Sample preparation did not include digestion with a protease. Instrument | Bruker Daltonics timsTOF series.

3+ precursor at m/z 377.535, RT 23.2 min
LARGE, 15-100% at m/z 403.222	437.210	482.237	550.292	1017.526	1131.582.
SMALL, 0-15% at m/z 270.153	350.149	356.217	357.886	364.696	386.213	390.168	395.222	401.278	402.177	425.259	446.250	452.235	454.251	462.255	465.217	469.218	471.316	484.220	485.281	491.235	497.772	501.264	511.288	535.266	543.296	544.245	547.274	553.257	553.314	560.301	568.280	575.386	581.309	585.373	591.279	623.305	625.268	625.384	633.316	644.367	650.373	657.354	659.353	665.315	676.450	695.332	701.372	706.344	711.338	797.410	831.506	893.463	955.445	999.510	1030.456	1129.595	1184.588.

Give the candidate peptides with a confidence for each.
HRTSVFDRL
Estimated confidence: 95%

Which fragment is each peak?
403.222 (y3); 550.292 (y4); 395.222 (b3); 482.237 (b4); 581.309 (b5); 364.696 (b6^2); 999.510 (b8); 386.213 (y3-NH3); 465.217 (b4-NH3); 711.338 (b6-NH3); 491.235 (b8-H2O^2); 454.251 (a4); 553.314 (a5)

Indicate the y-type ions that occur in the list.
y3 and y4.

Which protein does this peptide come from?
Uncharacterized protein C19orf47 (C19orf47, Q8N9M1), residues 237 to 245.

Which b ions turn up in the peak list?
b3, b4, b5, b6 and b8.

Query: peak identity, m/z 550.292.
The ion y4 gives the peak at m/z 550.292; it corresponds to the last 4 residues (FDRL), charge 1+.